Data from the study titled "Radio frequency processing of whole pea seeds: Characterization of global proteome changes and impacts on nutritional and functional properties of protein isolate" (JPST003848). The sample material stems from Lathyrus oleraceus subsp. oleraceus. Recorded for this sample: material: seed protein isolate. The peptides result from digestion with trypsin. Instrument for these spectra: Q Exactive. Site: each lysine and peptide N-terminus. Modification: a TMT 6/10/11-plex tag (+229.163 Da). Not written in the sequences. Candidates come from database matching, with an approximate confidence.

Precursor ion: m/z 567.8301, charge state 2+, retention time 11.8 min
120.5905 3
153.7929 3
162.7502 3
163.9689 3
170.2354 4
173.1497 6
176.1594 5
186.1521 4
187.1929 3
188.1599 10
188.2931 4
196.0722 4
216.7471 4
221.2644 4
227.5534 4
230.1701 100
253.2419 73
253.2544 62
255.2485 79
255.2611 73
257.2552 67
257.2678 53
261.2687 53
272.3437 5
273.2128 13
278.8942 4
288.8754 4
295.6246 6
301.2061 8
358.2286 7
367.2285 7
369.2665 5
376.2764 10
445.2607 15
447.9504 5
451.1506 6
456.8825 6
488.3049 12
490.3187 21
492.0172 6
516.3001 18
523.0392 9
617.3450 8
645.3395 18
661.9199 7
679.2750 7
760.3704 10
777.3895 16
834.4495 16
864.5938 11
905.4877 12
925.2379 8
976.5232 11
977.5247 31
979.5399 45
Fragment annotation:
376.2764 → y1
490.3187 → y2
834.4495 → y6
301.2061 → b1
358.2286 → b2
445.2607 → b3
516.3001 → b4
645.3395 → b5
273.2128 → a1
488.3049 → a4
617.3450 → a5
230.1701 → tag ion
Interpretation: AGSAENK
Confidence: 90%
PTMs: only the fixed ones; Formula: C42[13C]8H85N11[15N]2O16; Calculated mass: 1133.6446 Da; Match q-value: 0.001; From protein: STI1/HOP DP domain-containing protein (KIW84_056463, A0A9D4X3A9); Species: Pisum sativum; Precursor neutral mass: 1133.646 Da; Order not fixed by the main ion series: none